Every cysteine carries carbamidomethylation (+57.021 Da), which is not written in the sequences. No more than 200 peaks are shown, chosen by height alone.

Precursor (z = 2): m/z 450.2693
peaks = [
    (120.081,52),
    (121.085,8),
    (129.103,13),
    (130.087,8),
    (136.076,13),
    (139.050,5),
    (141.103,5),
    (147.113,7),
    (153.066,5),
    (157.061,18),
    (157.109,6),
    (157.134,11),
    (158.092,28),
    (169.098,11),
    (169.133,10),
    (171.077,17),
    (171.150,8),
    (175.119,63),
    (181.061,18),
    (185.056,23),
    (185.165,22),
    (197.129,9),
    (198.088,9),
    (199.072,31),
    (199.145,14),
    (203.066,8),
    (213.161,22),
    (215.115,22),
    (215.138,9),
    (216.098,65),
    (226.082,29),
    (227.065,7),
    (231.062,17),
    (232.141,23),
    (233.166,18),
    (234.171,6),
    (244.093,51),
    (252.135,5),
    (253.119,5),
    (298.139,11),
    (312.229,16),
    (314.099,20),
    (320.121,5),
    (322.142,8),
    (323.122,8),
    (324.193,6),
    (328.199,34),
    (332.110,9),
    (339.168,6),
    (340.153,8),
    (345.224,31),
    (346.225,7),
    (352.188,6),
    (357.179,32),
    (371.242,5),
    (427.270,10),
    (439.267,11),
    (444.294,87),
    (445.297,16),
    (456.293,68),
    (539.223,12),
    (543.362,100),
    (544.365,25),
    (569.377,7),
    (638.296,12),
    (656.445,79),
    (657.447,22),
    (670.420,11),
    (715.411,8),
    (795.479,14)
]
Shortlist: {"NELVVLGR": 0.99}
PTMs: none | Chemical formula: C39H70N12O12 | Theoretical neutral mass: 898.5236 Da | Error: +0.5 ppm | Source protein: Bifunctional aspartokinase/homoserine dehydrogenase (thrA, B1VJ39) | Taxon: Proteus mirabilis | Observed mass: 898.524 Da | Residues whose order the peaks leave open: N1-E2
Ions assigned:
y1 175.119
y2 232.141
y3 345.224
y4 444.294
y5 543.362
y6 656.445
b2 244.093
b3 357.179
y1-H2O 157.109
y1-NH3 158.092
y2-NH3 215.115
y3-NH3 328.199
y4-NH3 427.270
b2-H2O 226.082
b2-NH3 227.065
b3-H2O 339.168
b3-NH3 340.153
a2 216.098
int VV-CO 171.150
int LV-CO 185.165
int VV 199.145
int LV 213.161
int LVV 312.229
y3 isotope 346.225
y4 isotope 445.297
y5 isotope 544.365
y6 isotope 657.447

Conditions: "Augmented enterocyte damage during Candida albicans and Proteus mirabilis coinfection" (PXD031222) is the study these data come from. Species in the dataset: Candida albicans and Proteus mirabilis HI4320. Conditions of this sample: strain: HI4320; medium: KBM cell culture medium; treatment: none (unconditioned medium); time: 5 h. The digesting enzyme was trypsin. Instrument: Q Exactive HF.